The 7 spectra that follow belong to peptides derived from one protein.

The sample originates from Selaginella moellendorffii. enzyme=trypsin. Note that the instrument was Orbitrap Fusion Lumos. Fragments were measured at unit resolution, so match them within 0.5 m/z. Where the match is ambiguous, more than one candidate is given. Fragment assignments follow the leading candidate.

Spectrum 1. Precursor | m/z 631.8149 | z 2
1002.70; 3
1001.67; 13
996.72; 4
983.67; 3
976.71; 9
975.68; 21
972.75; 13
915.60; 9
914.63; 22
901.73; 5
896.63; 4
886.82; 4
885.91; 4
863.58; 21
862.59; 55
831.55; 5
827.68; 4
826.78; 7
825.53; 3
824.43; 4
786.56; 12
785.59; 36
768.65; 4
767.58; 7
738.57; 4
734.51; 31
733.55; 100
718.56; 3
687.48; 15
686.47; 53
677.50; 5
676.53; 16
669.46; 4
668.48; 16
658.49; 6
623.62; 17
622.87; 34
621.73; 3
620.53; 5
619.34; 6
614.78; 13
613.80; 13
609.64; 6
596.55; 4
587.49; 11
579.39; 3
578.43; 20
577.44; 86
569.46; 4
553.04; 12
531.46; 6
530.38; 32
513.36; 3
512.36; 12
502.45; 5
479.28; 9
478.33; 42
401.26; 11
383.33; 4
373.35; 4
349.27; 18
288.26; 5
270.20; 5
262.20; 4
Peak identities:
262.20 y(2) +SR
349.27 y(3) +S
478.33 y(4) +E
577.44 y(5) +V
676.53 y(6) +V
733.55 y(7) +G
862.59 y(8) +E
975.68 y(9) +L
553.04 y(10)++ +E
596.55 y(11)++ +S
288.26 b(3) +ASE
401.26 b(4) +L
530.38 b(5) +E
587.49 b(6) +G
686.47 b(7) +V
785.59 b(8) +V
914.63 b(9) +E
1001.67 b(10) +S
270.20 b(3)-H2O
383.33 b(4)-H2O
512.36 b(5)-H2O
569.46 b(6)-H2O
668.48 b(7)-H2O
767.58 b(8)-H2O
896.63 b(9)-H2O
983.67 b(10)-H2O
373.35 a(4)
502.45 a(5)
622.87 prec-H2O++
479.28 y(4) isotope
531.46 b(5) isotope
578.43 y(5) isotope
669.46 b(7)-H2O isotope
677.50 y(6) isotope
687.48 b(7) isotope
734.51 y(7) isotope
768.65 b(8)-H2O isotope
786.56 b(8) isotope
863.58 y(8) isotope
915.60 b(9) isotope
976.71 y(9) isotope
1002.70 b(10) isotope
Possible sequences:
* ASELEGVVESSR: near certain

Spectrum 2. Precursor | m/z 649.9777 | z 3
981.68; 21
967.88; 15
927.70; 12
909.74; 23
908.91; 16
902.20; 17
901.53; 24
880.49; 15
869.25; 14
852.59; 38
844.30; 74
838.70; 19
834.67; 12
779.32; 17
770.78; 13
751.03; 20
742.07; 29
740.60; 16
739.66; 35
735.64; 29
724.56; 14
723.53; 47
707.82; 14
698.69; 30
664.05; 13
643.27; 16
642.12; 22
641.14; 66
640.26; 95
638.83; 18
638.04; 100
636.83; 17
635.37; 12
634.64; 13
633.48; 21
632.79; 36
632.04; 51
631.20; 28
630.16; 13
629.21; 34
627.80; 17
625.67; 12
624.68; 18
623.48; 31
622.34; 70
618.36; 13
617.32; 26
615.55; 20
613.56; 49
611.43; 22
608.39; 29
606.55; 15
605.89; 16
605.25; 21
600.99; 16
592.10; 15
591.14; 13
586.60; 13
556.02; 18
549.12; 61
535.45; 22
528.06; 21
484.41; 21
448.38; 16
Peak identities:
448.38 y(4)
535.45 y(5) +S
622.34 y(6) +S
723.53 y(7) +T
852.59 y(8) +E
981.68 y(9) +E
556.02 y(10)++ +E
739.66 b(9)
838.70 b(10) +V
549.12 b(12)++ +EE
613.56 b(13)++ +E
664.05 b(14)++ +T
707.82 b(15)++ +S
751.03 b(16)++ +S
844.30 b(18)++ +GE
484.41 b(11)++ or a(6)
623.48 y(6) isotope
724.56 y(7) isotope
740.60 b(9) isotope
Possible sequences:
* KGAAPSAGVVEEETSSGEDK: near certain

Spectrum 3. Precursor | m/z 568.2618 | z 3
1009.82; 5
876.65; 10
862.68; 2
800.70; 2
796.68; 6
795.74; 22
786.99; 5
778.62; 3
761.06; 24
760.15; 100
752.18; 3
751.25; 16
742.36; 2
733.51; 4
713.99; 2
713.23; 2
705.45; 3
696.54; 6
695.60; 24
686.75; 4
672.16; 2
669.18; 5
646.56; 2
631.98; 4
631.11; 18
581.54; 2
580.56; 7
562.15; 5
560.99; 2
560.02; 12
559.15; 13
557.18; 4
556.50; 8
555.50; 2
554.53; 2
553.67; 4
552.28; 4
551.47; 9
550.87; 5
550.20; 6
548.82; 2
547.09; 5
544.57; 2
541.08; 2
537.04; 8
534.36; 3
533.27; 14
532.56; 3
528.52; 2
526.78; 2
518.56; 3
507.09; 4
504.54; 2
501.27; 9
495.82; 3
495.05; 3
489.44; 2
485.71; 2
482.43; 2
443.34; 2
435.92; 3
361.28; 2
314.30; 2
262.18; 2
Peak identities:
361.28 y(3) +GER
533.27 y(5) +TA
435.92 y(8)++ +HEA
501.27 y(9)++ +M
695.60 y(13)++
760.15 y(14)++ +E
795.74 y(15)++ +A
314.30 b(3) +LAE
443.34 b(4) +E
550.20 b(10)++
631.11 y(12)++ or b(6)
751.25 y(14)-H2O++ or y(14)-NH3++
534.36 y(5) isotope
Possible sequences:
* LAEETSAMHEATAGER: near certain

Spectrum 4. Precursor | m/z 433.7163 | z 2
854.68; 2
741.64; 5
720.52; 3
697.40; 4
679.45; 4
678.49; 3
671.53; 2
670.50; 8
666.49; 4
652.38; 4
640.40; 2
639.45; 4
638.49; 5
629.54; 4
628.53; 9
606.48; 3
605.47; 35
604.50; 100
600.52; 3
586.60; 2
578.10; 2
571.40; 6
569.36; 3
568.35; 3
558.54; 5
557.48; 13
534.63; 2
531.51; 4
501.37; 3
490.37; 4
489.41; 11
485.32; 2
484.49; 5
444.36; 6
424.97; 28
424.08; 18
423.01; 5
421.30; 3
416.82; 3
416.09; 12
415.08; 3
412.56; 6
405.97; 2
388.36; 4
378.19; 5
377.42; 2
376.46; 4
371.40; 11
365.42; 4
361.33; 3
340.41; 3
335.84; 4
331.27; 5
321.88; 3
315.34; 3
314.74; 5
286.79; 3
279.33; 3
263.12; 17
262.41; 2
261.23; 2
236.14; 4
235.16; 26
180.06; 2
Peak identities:
331.27 y(3) +ALK
388.36 y(4) +G
489.41 y(5) +T
604.50 y(6) +D
263.12 b(2) +DF
378.19 b(3) +D
720.52 b(7)
235.16 a(2)
424.97 prec-H2O++
490.37 y(5) isotope
605.47 y(6) isotope
Possible sequences:
* DFDTGALK: near certain

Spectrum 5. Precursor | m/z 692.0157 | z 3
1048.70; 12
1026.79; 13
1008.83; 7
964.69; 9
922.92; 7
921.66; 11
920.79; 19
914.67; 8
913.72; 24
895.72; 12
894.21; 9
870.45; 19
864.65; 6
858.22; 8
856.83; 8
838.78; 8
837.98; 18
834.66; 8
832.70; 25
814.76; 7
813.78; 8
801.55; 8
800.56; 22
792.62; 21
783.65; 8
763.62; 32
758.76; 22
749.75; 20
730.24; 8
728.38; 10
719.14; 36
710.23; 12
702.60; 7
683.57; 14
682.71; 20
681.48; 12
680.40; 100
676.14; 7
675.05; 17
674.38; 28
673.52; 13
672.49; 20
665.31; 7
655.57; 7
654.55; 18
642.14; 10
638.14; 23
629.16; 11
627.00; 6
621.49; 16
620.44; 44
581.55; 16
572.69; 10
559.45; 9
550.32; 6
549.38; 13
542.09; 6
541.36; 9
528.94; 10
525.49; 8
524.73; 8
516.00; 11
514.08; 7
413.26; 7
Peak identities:
549.38 y(5)
620.44 y(6) +A
792.62 y(8) +TA
1048.70 y(10) +QQ
581.55 y(11)++ +L
638.14 y(12)++ +L
758.76 y(14)++ +LQ
858.22 y(16)++ +AQ
922.92 y(17)++ +E
559.45 b(5)
672.49 b(6) +L
800.56 b(7) +Q
913.72 b(8) +L
1026.79 b(9) +L
514.08 b(9)++
642.14 b(11)++ +QQ
728.38 b(13)++ +TA
763.62 b(14)++ +A
856.83 b(16)++ +DA
413.26 b(4)-H2O
541.36 b(5)-H2O
654.55 b(6)-H2O
895.72 b(8)-H2O
719.14 b(13)-H2O++
550.32 y(5) isotope
621.49 y(6) isotope
801.55 b(7) isotope
914.67 b(8) isotope
Possible sequences:
* ETEAQLQLLQQTAADAESK: near certain

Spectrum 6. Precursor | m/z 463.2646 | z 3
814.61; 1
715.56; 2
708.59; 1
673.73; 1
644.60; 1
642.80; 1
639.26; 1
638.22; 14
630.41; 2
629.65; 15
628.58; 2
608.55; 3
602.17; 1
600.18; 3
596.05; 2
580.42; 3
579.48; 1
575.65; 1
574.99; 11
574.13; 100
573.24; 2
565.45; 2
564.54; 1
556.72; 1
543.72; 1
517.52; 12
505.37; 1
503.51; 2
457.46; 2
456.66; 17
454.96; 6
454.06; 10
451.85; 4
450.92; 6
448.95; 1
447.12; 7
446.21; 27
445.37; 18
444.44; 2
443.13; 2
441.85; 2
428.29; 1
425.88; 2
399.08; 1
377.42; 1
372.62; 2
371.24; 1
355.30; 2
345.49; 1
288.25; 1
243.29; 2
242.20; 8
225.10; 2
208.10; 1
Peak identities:
574.13 y(5)
372.62 y(7)++ +AV
517.52 y(10)++ +SSD
638.22 y(12)++ +QL
242.20 b(2) +LQ
443.13 b(9)++
574.99 y(5) isotope
Possible sequences:
* LQLSSDAVADLKK: near certain

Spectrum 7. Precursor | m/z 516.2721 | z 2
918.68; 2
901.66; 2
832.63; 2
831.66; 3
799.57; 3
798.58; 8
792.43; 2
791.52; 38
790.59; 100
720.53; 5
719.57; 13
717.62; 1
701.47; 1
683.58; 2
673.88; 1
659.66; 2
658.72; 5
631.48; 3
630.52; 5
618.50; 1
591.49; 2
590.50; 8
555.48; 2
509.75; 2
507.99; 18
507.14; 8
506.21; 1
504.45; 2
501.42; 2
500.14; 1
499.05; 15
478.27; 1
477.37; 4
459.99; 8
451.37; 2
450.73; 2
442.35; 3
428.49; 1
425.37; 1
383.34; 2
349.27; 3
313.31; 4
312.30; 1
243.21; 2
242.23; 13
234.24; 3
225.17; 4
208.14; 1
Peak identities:
234.24 y(2) +SK
349.27 y(3) +D
477.37 y(4) +Q
590.50 y(5) +L
719.57 y(6) +E
790.59 y(7) +A
459.99 y(8)++ +Q
242.23 b(2) +LQ
313.31 b(3) +A
442.35 b(4) +E
555.48 b(5) +L
683.58 b(6) +Q
798.58 b(7) +D
901.66 y(8)-NH3
225.17 b(2)-NH3
478.27 y(4) isotope
591.49 y(5) isotope
720.53 y(6) isotope
791.52 y(7) isotope
799.57 b(7) isotope
Possible sequences:
* LQAELQDSK: near certain

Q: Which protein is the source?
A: Uncharacterized protein (SELMODRAFT_425597, D8STM0).

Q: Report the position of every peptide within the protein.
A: LQLSSDAVADLKK (155-167), ETEAQLQLLQQTAADAESK (378-396), LQAELQDSK (537-545), ASELEGVVESSR (654-665), LAEETSAMHEATAGER (740-755), DFDTGALK (1001-1008), KGAAPSAGVVEEETSSGEDK (1015-1034).

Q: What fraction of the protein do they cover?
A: They account for 97 of the protein's 1070 residues (9%).